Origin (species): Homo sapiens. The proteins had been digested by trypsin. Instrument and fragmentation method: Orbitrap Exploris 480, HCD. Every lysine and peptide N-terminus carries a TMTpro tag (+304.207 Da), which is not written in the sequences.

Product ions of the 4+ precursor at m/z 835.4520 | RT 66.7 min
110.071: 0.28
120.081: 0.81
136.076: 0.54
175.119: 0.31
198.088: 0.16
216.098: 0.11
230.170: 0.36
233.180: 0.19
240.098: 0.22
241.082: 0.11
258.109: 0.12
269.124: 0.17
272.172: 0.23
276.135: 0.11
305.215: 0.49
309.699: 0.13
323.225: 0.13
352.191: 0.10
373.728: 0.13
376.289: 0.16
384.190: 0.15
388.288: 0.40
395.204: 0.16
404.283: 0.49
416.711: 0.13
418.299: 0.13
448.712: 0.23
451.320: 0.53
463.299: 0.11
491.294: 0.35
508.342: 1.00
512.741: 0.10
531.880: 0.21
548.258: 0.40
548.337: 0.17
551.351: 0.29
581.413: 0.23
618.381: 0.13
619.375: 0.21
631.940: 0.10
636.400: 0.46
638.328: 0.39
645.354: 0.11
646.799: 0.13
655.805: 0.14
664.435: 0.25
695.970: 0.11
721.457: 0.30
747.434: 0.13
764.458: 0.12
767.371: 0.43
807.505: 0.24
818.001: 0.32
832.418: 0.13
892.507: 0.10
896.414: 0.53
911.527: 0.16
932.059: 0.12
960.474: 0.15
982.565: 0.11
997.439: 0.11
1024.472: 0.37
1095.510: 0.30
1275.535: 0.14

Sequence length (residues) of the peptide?
Peptide length = 21 residues.

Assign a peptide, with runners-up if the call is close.
WM[Oxidation]EEQAQSLIDKTTAAFQQGK
Match confidence: confident

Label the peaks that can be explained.
Imm-F 120.081 | cleaved tag 305.215 | y1 451.320 | a1 463.299 | b1 491.294 | y2 508.342 | y3-NH3 619.375 | y3 636.400 | b2 638.328 | y4-NH3 747.434 | y4 764.458 | b3 767.371 | b4-CH4SO 832.418 | b4 896.414 | y5 911.527 | b5-CH4SO 960.474 | y6 982.565 | b5 1024.472 | b6 1095.510

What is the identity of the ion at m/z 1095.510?
m/z 1095.510 represents b6, namely the first 6 residues (WMEEQA), charge 1+.

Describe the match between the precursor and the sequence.
Compared with the calculated m/z (835.4522), the error amounts to -0.3 ppm.

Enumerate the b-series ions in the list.
b1, b2, b3, b4, b5 and b6.